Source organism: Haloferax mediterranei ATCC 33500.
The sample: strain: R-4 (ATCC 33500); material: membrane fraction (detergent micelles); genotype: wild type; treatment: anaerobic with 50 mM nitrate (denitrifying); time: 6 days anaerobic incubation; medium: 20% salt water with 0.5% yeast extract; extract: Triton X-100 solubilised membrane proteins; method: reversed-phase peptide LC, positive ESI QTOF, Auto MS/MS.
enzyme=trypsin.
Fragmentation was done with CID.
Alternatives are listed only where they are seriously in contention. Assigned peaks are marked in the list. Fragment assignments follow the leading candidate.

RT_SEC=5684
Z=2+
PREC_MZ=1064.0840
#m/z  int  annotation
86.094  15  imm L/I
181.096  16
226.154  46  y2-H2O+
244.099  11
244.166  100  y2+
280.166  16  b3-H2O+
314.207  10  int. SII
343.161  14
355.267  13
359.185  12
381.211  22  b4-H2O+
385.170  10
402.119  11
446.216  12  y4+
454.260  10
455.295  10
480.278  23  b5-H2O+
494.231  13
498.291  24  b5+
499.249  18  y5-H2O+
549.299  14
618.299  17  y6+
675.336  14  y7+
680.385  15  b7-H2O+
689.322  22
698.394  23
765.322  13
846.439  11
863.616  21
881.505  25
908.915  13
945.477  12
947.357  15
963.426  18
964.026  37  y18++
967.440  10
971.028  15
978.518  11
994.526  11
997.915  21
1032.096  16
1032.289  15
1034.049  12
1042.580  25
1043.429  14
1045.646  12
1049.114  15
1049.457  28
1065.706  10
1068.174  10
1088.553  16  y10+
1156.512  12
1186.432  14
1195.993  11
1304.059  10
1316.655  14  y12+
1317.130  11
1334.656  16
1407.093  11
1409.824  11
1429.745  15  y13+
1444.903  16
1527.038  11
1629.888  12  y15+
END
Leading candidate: LSPTVSIIDIEK(carb)LGTASDPK - tentative, 40%
Precursor neutral mass: 2126.153 Da